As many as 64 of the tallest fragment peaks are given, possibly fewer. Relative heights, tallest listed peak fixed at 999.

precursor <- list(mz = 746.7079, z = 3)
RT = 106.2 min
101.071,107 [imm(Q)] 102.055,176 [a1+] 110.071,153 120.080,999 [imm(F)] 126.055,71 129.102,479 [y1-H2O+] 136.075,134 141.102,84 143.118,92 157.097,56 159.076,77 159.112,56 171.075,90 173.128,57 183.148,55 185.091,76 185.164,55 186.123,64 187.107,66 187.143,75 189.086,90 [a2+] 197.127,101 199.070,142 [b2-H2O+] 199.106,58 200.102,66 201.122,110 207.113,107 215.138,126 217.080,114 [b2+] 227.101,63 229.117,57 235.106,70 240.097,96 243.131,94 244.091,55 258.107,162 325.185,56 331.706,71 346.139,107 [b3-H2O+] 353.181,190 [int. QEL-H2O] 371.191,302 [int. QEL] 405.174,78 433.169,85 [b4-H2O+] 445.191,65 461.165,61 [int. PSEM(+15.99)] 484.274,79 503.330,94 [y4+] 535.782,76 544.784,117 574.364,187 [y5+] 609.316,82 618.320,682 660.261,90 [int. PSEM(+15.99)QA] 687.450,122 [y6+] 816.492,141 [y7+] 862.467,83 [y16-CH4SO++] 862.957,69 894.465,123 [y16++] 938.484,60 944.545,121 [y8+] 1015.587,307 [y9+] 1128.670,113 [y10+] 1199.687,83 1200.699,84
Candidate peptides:
#1 ESFSPSEM(+15.99)QAIAQELASLRK	fairly high
PTMs: oxidation on M8
Theoretical neutral mass: 2237.0998 Da
Precursor mass error: +0.9 ppm
Bonds covered: 9 of 19
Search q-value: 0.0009
From protein: UPF0435 protein YfkK (yfkK, O35019)
Residues: 52-71
Taxon: Bacillus subtilis
Measured neutral mass: 2237.102 Da
Order not shown by the fragments: E1-S2, F3-S4, P5-A10, S17-K20

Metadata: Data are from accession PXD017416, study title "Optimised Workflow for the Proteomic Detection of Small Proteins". Origin (species): Bacillus subtilis subsp. subtilis str. 168. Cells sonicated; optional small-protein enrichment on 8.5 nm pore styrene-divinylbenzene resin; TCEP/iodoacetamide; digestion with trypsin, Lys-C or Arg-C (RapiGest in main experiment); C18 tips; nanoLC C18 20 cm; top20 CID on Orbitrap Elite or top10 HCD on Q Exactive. Experimental condition: strain: 168 trp+; material: cells (intracellular proteins); extract: Lys-C digest; method: Q Exactive, HCD. Cleaved with trypsin. Spectra were acquired by HCD fragmentation.